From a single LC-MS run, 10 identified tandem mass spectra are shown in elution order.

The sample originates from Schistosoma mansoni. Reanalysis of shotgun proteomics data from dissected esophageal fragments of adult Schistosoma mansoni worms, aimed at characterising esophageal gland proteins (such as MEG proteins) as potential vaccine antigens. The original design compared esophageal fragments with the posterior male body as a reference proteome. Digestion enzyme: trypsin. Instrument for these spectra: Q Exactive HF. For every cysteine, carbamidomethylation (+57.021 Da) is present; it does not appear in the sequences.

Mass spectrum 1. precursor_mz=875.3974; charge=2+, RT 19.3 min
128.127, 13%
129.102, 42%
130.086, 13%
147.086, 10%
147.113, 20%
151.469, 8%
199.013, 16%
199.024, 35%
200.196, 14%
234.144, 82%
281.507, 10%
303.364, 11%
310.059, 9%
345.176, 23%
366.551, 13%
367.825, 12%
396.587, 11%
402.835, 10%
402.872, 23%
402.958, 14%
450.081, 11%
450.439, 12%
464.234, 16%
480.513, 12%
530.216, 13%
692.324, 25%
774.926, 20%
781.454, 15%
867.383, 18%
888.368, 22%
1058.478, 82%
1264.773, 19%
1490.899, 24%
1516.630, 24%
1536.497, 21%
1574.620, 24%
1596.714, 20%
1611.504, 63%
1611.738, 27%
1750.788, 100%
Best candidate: ETERNEEGLGGNTESK
Certainty: 90%
Molecular formula: C68H112N22O32 | Error: -0.6 ppm | Order taken from the database: E1-E7, G8-L9, G10-N12, T13-E14
Annotated peaks:
128.127, 13% "unknown"
129.102, 42% "y1-H2O"
130.086, 13% "y1-NH3"
147.086, 10% "unknown"
147.113, 20% "y1"
151.469, 8% "unknown"
199.013, 16% "unknown"
199.024, 35% "unknown"
200.196, 14% "unknown"
234.144, 82% "y2"
281.507, 10% "unknown"
303.364, 11% "unknown"
310.059, 9% "unknown"
345.176, 23% "y3-H2O"
366.551, 13% "unknown"
367.825, 12% "unknown"
396.587, 11% "unknown"
402.835, 10% "unknown"
402.872, 23% "unknown"
402.958, 14% "unknown"
450.081, 11% "unknown"
450.439, 12% "unknown"
464.234, 16% "y4"
480.513, 12% "unknown"
530.216, 13% "unknown"
692.324, 25% "y7"
774.926, 20% "unknown"
781.454, 15% "unknown"
867.383, 18% "unknown"
888.368, 22% "b7"
1058.478, 82% "b9"
1264.773, 19% "unknown"
1490.899, 24% "unknown"
1516.630, 24% "unknown"
1536.497, 21% "unknown"
1574.620, 24% "unknown"
1596.714, 20% "unknown"
1611.504, 63% "unknown"
1611.738, 27% "unknown"
1750.788, 100% "unknown"

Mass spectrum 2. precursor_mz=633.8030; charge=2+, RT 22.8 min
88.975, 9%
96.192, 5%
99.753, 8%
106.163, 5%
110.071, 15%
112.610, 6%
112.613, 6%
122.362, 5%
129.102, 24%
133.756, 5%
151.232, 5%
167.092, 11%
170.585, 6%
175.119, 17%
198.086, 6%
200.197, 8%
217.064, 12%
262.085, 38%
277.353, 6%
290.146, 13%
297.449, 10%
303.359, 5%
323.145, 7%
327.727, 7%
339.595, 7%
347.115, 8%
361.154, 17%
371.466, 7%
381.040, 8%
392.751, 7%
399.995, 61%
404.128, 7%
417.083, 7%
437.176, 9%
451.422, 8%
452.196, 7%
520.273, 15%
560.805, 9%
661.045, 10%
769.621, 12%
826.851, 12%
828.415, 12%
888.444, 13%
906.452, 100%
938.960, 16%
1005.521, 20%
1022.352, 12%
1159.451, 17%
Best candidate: M[Oxidation]NVGEVTGQSTK
Certainty: 90%
Molecular formula: C50H87N15O21S | Error: -0.6 ppm | Order taken from the database: M1-N2, G4-T7, G8-K12
Annotated peaks:
88.975, 9% "unknown"
96.192, 5% "unknown"
99.753, 8% "unknown"
106.163, 5% "unknown"
110.071, 15% "unknown"
112.610, 6% "unknown"
112.613, 6% "unknown"
122.362, 5% "unknown"
129.102, 24% "y1-H2O"
133.756, 5% "unknown"
151.232, 5% "unknown"
167.092, 11% "unknown"
170.585, 6% "unknown"
175.119, 17% "unknown"
198.086, 6% "b2-CH4SO"
200.197, 8% "unknown"
217.064, 12% "unknown"
262.085, 38% "b2"
277.353, 6% "unknown"
290.146, 13% "unknown"
297.449, 10% "unknown"
303.359, 5% "unknown"
323.145, 7% "unknown"
327.727, 7% "unknown"
339.595, 7% "unknown"
347.115, 8% "unknown"
361.154, 17% "b3"
371.466, 7% "unknown"
381.040, 8% "unknown"
392.751, 7% "unknown"
399.995, 61% "unknown"
404.128, 7% "unknown"
417.083, 7% "unknown"
437.176, 9% "unknown"
451.422, 8% "unknown"
452.196, 7% "unknown"
520.273, 15% "y5"
560.805, 9% "unknown"
661.045, 10% "unknown"
769.621, 12% "unknown"
826.851, 12% "unknown"
828.415, 12% "unknown"
888.444, 13% "y9-H2O"
906.452, 100% "y9"
938.960, 16% "unknown"
1005.521, 20% "y10"
1022.352, 12% "unknown"
1159.451, 17% "unknown"

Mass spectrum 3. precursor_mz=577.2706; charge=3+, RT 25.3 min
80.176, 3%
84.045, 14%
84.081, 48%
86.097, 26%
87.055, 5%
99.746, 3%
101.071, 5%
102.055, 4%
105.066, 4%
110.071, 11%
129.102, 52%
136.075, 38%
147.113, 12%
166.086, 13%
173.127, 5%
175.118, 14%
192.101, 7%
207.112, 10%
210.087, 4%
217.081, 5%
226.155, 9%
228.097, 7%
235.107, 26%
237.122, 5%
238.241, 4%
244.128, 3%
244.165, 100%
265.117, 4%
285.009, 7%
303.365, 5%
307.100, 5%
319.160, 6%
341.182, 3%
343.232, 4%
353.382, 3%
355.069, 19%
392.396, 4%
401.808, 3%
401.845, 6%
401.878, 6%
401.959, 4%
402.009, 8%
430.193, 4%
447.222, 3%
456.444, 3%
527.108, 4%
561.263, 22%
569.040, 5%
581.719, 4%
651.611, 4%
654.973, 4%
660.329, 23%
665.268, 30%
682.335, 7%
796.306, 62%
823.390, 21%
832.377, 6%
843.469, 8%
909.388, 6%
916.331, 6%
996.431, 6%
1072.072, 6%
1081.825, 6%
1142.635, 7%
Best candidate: SKSEIM[Oxidation]SQYVNQGDK
Certainty: 90%
Molecular formula: C71H116N20O28S | Error: -5.1 ppm | Order taken from the database: S1-Q8, G13-D14
Annotated peaks:
80.176, 3% "unknown"
84.045, 14% "E-H2O immonium"
84.081, 48% "K-NH3 immonium"
86.097, 26% "L/I immonium"
87.055, 5% "N immonium"
99.746, 3% "unknown"
101.071, 5% "Q immonium"
102.055, 4% "E immonium"
105.066, 4% "unknown"
110.071, 11% "unknown"
129.102, 52% "y1-H2O"
136.075, 38% "Y immonium"
147.113, 12% "y1"
166.086, 13% "unknown"
173.127, 5% "unknown"
175.118, 14% "unknown"
192.101, 7% "unknown"
207.112, 10% "unknown"
210.087, 4% "unknown"
217.081, 5% "unknown"
226.155, 9% "unknown"
228.097, 7% "unknown"
235.107, 26% "unknown"
237.122, 5% "unknown"
238.241, 4% "unknown"
244.128, 3% "y2-H2O"
244.165, 100% "unknown"
265.117, 4% "unknown"
285.009, 7% "unknown"
303.365, 5% "unknown"
307.100, 5% "unknown"
319.160, 6% "y3"
341.182, 3% "unknown"
343.232, 4% "unknown"
353.382, 3% "unknown"
355.069, 19% "unknown"
392.396, 4% "unknown"
401.808, 3% "unknown"
401.845, 6% "unknown"
401.878, 6% "unknown"
401.959, 4% "unknown"
402.009, 8% "unknown"
430.193, 4% "y4-NH3"
447.222, 3% "y4"
456.444, 3% "unknown"
527.108, 4% "unknown"
561.263, 22% "y5"
569.040, 5% "unknown"
581.719, 4% "unknown"
651.611, 4% "unknown"
654.973, 4% "unknown"
660.329, 23% "y6"
665.268, 30% "unknown"
682.335, 7% "unknown"
796.306, 62% "unknown"
823.390, 21% "y7"
832.377, 6% "unknown"
843.469, 8% "unknown"
909.388, 6% "unknown"
916.331, 6% "unknown"
996.431, 6% "unknown"
1072.072, 6% "unknown"
1081.825, 6% "unknown"
1142.635, 7% "unknown"

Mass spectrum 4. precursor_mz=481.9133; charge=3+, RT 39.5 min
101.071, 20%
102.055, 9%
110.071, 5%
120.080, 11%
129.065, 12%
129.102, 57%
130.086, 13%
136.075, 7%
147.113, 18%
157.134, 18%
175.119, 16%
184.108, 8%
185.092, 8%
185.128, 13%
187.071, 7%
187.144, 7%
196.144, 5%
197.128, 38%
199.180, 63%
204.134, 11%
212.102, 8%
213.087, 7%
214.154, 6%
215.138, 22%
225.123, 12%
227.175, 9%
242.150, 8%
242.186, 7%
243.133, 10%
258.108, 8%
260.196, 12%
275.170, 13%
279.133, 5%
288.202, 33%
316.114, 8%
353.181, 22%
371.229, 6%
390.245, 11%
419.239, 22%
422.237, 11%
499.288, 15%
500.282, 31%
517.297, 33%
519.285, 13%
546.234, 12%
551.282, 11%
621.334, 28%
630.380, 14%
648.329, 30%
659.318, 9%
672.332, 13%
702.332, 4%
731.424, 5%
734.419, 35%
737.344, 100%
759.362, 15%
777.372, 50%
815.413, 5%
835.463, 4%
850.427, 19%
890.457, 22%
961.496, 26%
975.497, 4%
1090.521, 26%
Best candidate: KEQCLLGDPDLR
Certainty: 90%
Molecular formula: C60H102N18O21S | Error: -0.5 ppm | Order taken from the database: K1-C4, G7-D8, P9-D10
Annotated peaks:
101.071, 20% "Q immonium"
102.055, 9% "E immonium"
110.071, 5% "unknown"
120.080, 11% "unknown"
129.065, 12% "unknown"
129.102, 57% "unknown"
130.086, 13% "unknown"
136.075, 7% "unknown"
147.113, 18% "unknown"
157.134, 18% "unknown"
175.119, 16% "y1"
184.108, 8% "unknown"
185.092, 8% "b3-NH3++"
185.128, 13% "unknown"
187.071, 7% "unknown"
187.144, 7% "unknown"
196.144, 5% "unknown"
197.128, 38% "unknown"
199.180, 63% "unknown"
204.134, 11% "unknown"
212.102, 8% "unknown"
213.087, 7% "unknown"
214.154, 6% "unknown"
215.138, 22% "unknown"
225.123, 12% "unknown"
227.175, 9% "unknown"
242.150, 8% "unknown"
242.186, 7% "unknown"
243.133, 10% "unknown"
258.108, 8% "unknown"
260.196, 12% "unknown"
275.170, 13% "unknown"
279.133, 5% "unknown"
288.202, 33% "y2"
316.114, 8% "unknown"
353.181, 22% "unknown"
371.229, 6% "unknown"
390.245, 11% "unknown"
419.239, 22% "unknown"
422.237, 11% "unknown"
499.288, 15% "unknown"
500.282, 31% "y4"
517.297, 33% "unknown"
519.285, 13% "unknown"
546.234, 12% "b4"
551.282, 11% "unknown"
621.334, 28% "unknown"
630.380, 14% "unknown"
648.329, 30% "unknown"
659.318, 9% "b5"
672.332, 13% "y6"
702.332, 4% "unknown"
731.424, 5% "unknown"
734.419, 35% "unknown"
737.344, 100% "unknown"
759.362, 15% "unknown"
777.372, 50% "unknown"
815.413, 5% "unknown"
835.463, 4% "unknown"
850.427, 19% "unknown"
890.457, 22% "unknown"
961.496, 26% "unknown"
975.497, 4% "unknown"
1090.521, 26% "unknown"
Probably co-isolated: ILKDEDTIEQLK [z=3] - y1 147.113, b2 227.175, y2 260.196, y4 517.297, y5 630.380, y6 731.424, b7 815.413, y8 975.497, y9 1090.521

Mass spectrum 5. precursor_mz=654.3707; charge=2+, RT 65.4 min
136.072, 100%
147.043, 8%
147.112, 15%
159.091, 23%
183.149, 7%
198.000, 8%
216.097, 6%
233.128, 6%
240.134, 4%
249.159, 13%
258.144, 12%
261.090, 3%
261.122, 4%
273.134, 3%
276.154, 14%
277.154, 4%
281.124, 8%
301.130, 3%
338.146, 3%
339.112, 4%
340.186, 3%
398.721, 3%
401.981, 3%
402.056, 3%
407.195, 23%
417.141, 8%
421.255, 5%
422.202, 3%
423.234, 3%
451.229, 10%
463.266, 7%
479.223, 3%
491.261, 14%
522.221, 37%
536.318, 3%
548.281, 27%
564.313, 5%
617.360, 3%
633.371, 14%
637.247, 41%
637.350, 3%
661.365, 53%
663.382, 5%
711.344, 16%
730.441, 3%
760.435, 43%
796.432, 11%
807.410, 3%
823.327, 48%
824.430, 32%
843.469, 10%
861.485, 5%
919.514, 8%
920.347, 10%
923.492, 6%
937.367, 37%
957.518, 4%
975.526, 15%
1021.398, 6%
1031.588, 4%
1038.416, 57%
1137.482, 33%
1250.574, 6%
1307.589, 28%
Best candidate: IYLGMLGVGTVGK
Certainty: 90%
Molecular formula: C60H102N14O16S | Error: -3.9 ppm | Order taken from the database: I1-Y2, L3-G4, G7-G12
Annotated peaks:
136.072, 100% "unknown"
147.043, 8% "unknown"
147.112, 15% "y1"
159.091, 23% "unknown"
183.149, 7% "unknown"
198.000, 8% "unknown"
216.097, 6% "unknown"
233.128, 6% "unknown"
240.134, 4% "unknown"
249.159, 13% "a2"
258.144, 12% "unknown"
261.090, 3% "unknown"
261.122, 4% "unknown"
273.134, 3% "unknown"
276.154, 14% "unknown"
277.154, 4% "b2"
281.124, 8% "unknown"
301.130, 3% "unknown"
338.146, 3% "unknown"
339.112, 4% "unknown"
340.186, 3% "unknown"
398.721, 3% "unknown"
401.981, 3% "unknown"
402.056, 3% "unknown"
407.195, 23% "unknown"
417.141, 8% "unknown"
421.255, 5% "unknown"
422.202, 3% "unknown"
423.234, 3% "unknown"
451.229, 10% "unknown"
463.266, 7% "unknown"
479.223, 3% "unknown"
491.261, 14% "unknown"
522.221, 37% "unknown"
536.318, 3% "unknown"
548.281, 27% "unknown"
564.313, 5% "unknown"
617.360, 3% "y7"
633.371, 14% "unknown"
637.247, 41% "unknown"
637.350, 3% "unknown"
661.365, 53% "unknown"
663.382, 5% "unknown"
711.344, 16% "unknown"
730.441, 3% "y8"
760.435, 43% "unknown"
796.432, 11% "unknown"
807.410, 3% "unknown"
823.327, 48% "unknown"
824.430, 32% "unknown"
843.469, 10% "y9-H2O"
861.485, 5% "y9"
919.514, 8% "unknown"
920.347, 10% "unknown"
923.492, 6% "unknown"
937.367, 37% "unknown"
957.518, 4% "unknown"
975.526, 15% "unknown"
1021.398, 6% "unknown"
1031.588, 4% "y11"
1038.416, 57% "unknown"
1137.482, 33% "unknown"
1250.574, 6% "unknown"
1307.589, 28% "unknown"

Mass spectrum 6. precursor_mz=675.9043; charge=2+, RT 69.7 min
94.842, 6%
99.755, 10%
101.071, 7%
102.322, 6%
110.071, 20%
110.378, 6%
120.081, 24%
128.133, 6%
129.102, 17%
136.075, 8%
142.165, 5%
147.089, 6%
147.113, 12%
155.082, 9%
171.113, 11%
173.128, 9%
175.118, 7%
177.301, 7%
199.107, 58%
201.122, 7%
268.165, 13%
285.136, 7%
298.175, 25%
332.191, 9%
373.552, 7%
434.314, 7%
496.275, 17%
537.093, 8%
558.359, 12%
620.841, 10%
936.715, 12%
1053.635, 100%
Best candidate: TPVPGLLDIIGQK
Certainty: 90%
Molecular formula: C62H107N15O18 | Error: +1.6 ppm | Order taken from the database: T1-P2, P4-D8, G11-Q12
Annotated peaks:
94.842, 6% "unknown"
99.755, 10% "unknown"
101.071, 7% "Q immonium"
102.322, 6% "unknown"
110.071, 20% "unknown"
110.378, 6% "unknown"
120.081, 24% "unknown"
128.133, 6% "unknown"
129.102, 17% "y1-H2O"
136.075, 8% "unknown"
142.165, 5% "unknown"
147.089, 6% "unknown"
147.113, 12% "y1"
155.082, 9% "int PG"
171.113, 11% "a2"
173.128, 9% "unknown"
175.118, 7% "unknown"
177.301, 7% "unknown"
199.107, 58% "b2"
201.122, 7% "unknown"
268.165, 13% "int PGL"
285.136, 7% "unknown"
298.175, 25% "b3"
332.191, 9% "y3"
373.552, 7% "unknown"
434.314, 7% "unknown"
496.275, 17% "int PGLLD"
537.093, 8% "unknown"
558.359, 12% "y5"
620.841, 10% "unknown"
936.715, 12% "unknown"
1053.635, 100% "y10"

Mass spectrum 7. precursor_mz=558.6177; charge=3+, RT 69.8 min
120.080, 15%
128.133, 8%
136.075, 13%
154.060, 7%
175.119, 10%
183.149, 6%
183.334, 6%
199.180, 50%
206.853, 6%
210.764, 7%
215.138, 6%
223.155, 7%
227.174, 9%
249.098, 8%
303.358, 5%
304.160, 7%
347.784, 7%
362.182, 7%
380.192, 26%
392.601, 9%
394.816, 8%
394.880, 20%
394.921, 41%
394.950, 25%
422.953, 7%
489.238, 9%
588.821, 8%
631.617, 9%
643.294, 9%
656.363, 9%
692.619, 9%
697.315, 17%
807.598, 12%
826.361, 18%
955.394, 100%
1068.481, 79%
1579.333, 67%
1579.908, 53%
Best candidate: LLLEHLEETYEER
Certainty: 99%
Molecular formula: C74H116N18O26 | Error: +0.3 ppm | Order taken from the database: L3-H5, T9-E11
Annotated peaks:
120.080, 15% "unknown"
128.133, 8% "unknown"
136.075, 13% "Y immonium"
154.060, 7% "unknown"
175.119, 10% "y1"
183.149, 6% "unknown"
183.334, 6% "unknown"
199.180, 50% "a2"
206.853, 6% "unknown"
210.764, 7% "unknown"
215.138, 6% "unknown"
223.155, 7% "unknown"
227.174, 9% "b2"
249.098, 8% "unknown"
303.358, 5% "unknown"
304.160, 7% "y2"
347.784, 7% "unknown"
362.182, 7% "int LEH-H2O"
380.192, 26% "int LEH"
392.601, 9% "unknown"
394.816, 8% "unknown"
394.880, 20% "unknown"
394.921, 41% "unknown"
394.950, 25% "unknown"
422.953, 7% "unknown"
489.238, 9% "unknown"
588.821, 8% "unknown"
631.617, 9% "unknown"
643.294, 9% "unknown"
656.363, 9% "unknown"
692.619, 9% "unknown"
697.315, 17% "y5"
807.598, 12% "unknown"
826.361, 18% "y6"
955.394, 100% "y7"
1068.481, 79% "y8"
1579.333, 67% "unknown"
1579.908, 53% "unknown"

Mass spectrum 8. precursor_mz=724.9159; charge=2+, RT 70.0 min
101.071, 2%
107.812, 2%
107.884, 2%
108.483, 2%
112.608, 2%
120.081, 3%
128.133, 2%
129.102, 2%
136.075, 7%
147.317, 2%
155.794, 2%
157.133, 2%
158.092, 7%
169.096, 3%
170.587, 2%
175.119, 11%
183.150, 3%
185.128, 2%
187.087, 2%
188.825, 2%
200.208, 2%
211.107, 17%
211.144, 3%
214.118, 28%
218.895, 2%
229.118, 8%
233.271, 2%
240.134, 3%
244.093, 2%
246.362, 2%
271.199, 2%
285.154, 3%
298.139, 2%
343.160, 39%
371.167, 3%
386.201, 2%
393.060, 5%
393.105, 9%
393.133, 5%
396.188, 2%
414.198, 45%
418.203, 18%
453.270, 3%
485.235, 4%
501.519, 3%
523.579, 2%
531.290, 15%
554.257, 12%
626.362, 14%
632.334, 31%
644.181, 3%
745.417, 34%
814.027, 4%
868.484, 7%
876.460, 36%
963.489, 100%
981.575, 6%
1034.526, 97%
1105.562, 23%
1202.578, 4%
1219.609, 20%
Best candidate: WAPLIEIPVSAPR
Certainty: 90%
Molecular formula: C69H109N17O17 | Error: -1.0 ppm | Order taken from the database: W1-L4, E6-I7, P8-P12
Annotated peaks:
101.071, 2% "unknown"
107.812, 2% "unknown"
107.884, 2% "unknown"
108.483, 2% "unknown"
112.608, 2% "unknown"
120.081, 3% "unknown"
128.133, 2% "unknown"
129.102, 2% "unknown"
136.075, 7% "unknown"
147.317, 2% "unknown"
155.794, 2% "unknown"
157.133, 2% "unknown"
158.092, 7% "y1-NH3"
169.096, 3% "unknown"
170.587, 2% "unknown"
175.119, 11% "y1"
183.150, 3% "unknown"
185.128, 2% "unknown"
187.087, 2% "unknown"
188.825, 2% "unknown"
200.208, 2% "unknown"
211.107, 17% "unknown"
211.144, 3% "unknown"
214.118, 28% "unknown"
218.895, 2% "unknown"
229.118, 8% "unknown"
233.271, 2% "unknown"
240.134, 3% "unknown"
244.093, 2% "unknown"
246.362, 2% "unknown"
271.199, 2% "unknown"
285.154, 3% "unknown"
298.139, 2% "unknown"
343.160, 39% "unknown"
371.167, 3% "unknown"
386.201, 2% "unknown"
393.060, 5% "unknown"
393.105, 9% "unknown"
393.133, 5% "unknown"
396.188, 2% "unknown"
414.198, 45% "unknown"
418.203, 18% "unknown"
453.270, 3% "unknown"
485.235, 4% "unknown"
501.519, 3% "unknown"
523.579, 2% "unknown"
531.290, 15% "unknown"
554.257, 12% "unknown"
626.362, 14% "y6"
632.334, 31% "unknown"
644.181, 3% "unknown"
745.417, 34% "unknown"
814.027, 4% "unknown"
868.484, 7% "y8"
876.460, 36% "unknown"
963.489, 100% "unknown"
981.575, 6% "y9"
1034.526, 97% "unknown"
1105.562, 23% "unknown"
1202.578, 4% "unknown"
1219.609, 20% "unknown"

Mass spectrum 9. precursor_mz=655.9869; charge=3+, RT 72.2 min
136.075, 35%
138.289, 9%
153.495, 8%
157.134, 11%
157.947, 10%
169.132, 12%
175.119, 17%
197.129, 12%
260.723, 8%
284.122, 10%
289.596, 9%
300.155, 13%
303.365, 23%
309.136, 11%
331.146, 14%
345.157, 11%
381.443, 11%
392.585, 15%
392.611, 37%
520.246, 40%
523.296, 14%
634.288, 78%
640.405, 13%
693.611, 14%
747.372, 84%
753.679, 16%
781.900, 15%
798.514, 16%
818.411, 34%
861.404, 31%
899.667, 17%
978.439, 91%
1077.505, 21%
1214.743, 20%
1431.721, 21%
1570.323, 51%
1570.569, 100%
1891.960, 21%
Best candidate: GSCTISGLIVCALNGSSNR
Certainty: 90%
Molecular formula: C78H136N26O29S2 | Error: -1.0 ppm | Order taken from the database: G1-I9, G15-N18
Annotated peaks:
136.075, 35% "unknown"
138.289, 9% "unknown"
153.495, 8% "unknown"
157.134, 11% "unknown"
157.947, 10% "unknown"
169.132, 12% "unknown"
175.119, 17% "y1"
197.129, 12% "unknown"
260.723, 8% "unknown"
284.122, 10% "unknown"
289.596, 9% "unknown"
300.155, 13% "unknown"
303.365, 23% "unknown"
309.136, 11% "y6-NH3++"
331.146, 14% "unknown"
345.157, 11% "int CAL"
381.443, 11% "unknown"
392.585, 15% "unknown"
392.611, 37% "unknown"
520.246, 40% "y5"
523.296, 14% "unknown"
634.288, 78% "y6"
640.405, 13% "unknown"
693.611, 14% "unknown"
747.372, 84% "y7"
753.679, 16% "unknown"
781.900, 15% "unknown"
798.514, 16% "unknown"
818.411, 34% "y8"
861.404, 31% "unknown"
899.667, 17% "unknown"
978.439, 91% "y9"
1077.505, 21% "y10"
1214.743, 20% "unknown"
1431.721, 21% "unknown"
1570.323, 51% "unknown"
1570.569, 100% "unknown"
1891.960, 21% "unknown"

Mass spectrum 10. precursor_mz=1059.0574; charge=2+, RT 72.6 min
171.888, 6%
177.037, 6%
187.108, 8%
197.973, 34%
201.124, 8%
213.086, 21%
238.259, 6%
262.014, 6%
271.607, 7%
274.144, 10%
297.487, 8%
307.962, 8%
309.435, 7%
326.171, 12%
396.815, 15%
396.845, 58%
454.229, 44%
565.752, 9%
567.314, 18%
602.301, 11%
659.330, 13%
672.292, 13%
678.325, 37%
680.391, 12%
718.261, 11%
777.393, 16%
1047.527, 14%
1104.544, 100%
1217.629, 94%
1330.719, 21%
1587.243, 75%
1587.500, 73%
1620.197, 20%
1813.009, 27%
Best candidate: SVFPDLQIIGGNVVTCAQAK
Certainty: 90%
Molecular formula: C93H153N25O29S | Error: +0.7 ppm | Order taken from the database: S1-V2, F3-Q7, G11-V13, T15-K20
Annotated peaks:
171.888, 6% "unknown"
177.037, 6% "unknown"
187.108, 8% "b2"
197.973, 34% "unknown"
201.124, 8% "y2-NH3"
213.086, 21% "unknown"
238.259, 6% "unknown"
262.014, 6% "unknown"
271.607, 7% "unknown"
274.144, 10% "unknown"
297.487, 8% "unknown"
307.962, 8% "unknown"
309.435, 7% "unknown"
326.171, 12% "int PDL"
396.815, 15% "unknown"
396.845, 58% "unknown"
454.229, 44% "int PDLQ"
565.752, 9% "unknown"
567.314, 18% "int PDLQI"
602.301, 11% "unknown"
659.330, 13% "unknown"
672.292, 13% "unknown"
678.325, 37% "y6"
680.391, 12% "unknown"
718.261, 11% "unknown"
777.393, 16% "y7"
1047.527, 14% "y10"
1104.544, 100% "y11"
1217.629, 94% "y12"
1330.719, 21% "y13"
1587.243, 75% "unknown"
1587.500, 73% "unknown"
1620.197, 20% "unknown"
1813.009, 27% "unknown"